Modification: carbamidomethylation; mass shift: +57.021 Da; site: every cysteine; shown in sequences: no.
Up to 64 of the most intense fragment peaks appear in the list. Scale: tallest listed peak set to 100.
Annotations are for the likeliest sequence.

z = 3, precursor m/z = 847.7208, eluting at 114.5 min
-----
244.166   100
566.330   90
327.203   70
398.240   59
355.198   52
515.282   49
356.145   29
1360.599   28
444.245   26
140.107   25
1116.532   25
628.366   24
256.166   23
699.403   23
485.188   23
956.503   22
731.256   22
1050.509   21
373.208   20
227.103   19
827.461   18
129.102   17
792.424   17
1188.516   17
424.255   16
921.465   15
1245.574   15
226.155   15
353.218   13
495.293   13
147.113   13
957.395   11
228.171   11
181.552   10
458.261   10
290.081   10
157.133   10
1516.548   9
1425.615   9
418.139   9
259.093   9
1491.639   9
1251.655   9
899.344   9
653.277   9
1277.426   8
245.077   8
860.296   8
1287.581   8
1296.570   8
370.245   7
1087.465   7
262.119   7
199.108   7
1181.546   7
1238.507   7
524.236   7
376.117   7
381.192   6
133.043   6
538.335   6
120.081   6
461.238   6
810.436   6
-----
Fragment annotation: y1 at 147.113, y2 at 244.166, y3 at 373.208, y4 at 444.245, y5 at 515.282, y6 at 628.366, y7 at 699.403, y8 at 827.461, y9 at 956.503, y10 at 1116.532, y11 at 1245.574, y12 at 1360.599, y13 at 1491.639, b2 at 256.166, b3 at 327.203, b4 at 398.240, b5 at 495.293, b6 at 566.330, b8 at 792.424, b9 at 921.465, b9^2 at 461.238, b10 at 1050.509, b11 at 1181.546, b12 at 1296.570, b13 at 1425.615, b17^2 at 957.395, y1-H2O at 129.102, y2-H2O at 226.155, y3-H2O at 355.198, y8-NH3 at 810.436, a1 at 157.133, a2 at 228.171, a4 at 370.245, a6 at 538.335, internal-PE-CO at 199.108, internal-PE at 227.103, internal-DE at 245.077, internal-EE at 259.093, internal-EC at 290.081, internal-PEE at 356.145, internal-EMD at 376.117, internal-CEQ at 418.139, internal-PEEE at 485.188, internal-PAPEE at 524.236, internal-PAPEEE at 653.277, internal-PEEEMD at 731.256, imm. C(cam) at 133.043
Candidate: [Propionyl]-KAAAPAPEEEMDECEQALAAEPK
Confidence: uncertain
Could also be: K[Propionyl]AAAPAPEEEMDECEQALAAEPK (outside chance)
Source protein: Elongation factor 1-gamma (EEF1G, P26641)
Species: Homo sapiens
Measured neutral mass: 2540.141 Da

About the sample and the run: The study's record names Escherichia coli and Homo sapiens. Sample conditions: strain: A549; material: cells; treatment: no fixation; dose: 1 mM labeling reagent; time: 30 min labeling; medium: Ham's F-12K with 10% FBS. Cleaved with trypsin. Data were collected with HCD fragmentation on Orbitrap Eclipse.